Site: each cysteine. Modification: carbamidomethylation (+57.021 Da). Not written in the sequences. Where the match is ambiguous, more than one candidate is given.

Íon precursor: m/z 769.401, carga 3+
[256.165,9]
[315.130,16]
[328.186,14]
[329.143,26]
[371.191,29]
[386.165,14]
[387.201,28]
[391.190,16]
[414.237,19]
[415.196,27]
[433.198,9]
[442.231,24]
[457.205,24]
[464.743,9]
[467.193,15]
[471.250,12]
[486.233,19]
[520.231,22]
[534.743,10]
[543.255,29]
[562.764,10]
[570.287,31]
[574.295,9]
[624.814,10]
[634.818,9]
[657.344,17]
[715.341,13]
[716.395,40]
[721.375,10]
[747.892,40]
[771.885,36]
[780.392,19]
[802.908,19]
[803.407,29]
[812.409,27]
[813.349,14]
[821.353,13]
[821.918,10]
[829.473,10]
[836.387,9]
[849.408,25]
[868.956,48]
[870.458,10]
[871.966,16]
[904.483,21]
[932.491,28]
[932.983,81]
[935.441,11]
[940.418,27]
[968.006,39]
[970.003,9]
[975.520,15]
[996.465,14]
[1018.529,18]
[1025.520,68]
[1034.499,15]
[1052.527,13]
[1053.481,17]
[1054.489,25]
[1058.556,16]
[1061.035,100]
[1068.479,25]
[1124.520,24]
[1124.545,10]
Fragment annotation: b3 256.165 | internal ADAG 315.130 | b4 371.191 | a5 414.237 | b5 442.231 | b7 570.287 | y14++ 747.892 | y15-H2O++ 803.407 | b9 812.409 | y16++ 868.956 | y18++ 932.983 | y10 1034.499 | y21-H2O++ 1052.527
Hits: {"AIADAGAIEPLIHVLEN(+0.98)GSSEAK": 0.55}

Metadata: The material is from Arabidopsis thaliana. The sample: extract: IgG bead affinity purification, in-gel tryptic digest. Enzymatic digestion was performed using trypsin. Instrument | maXis.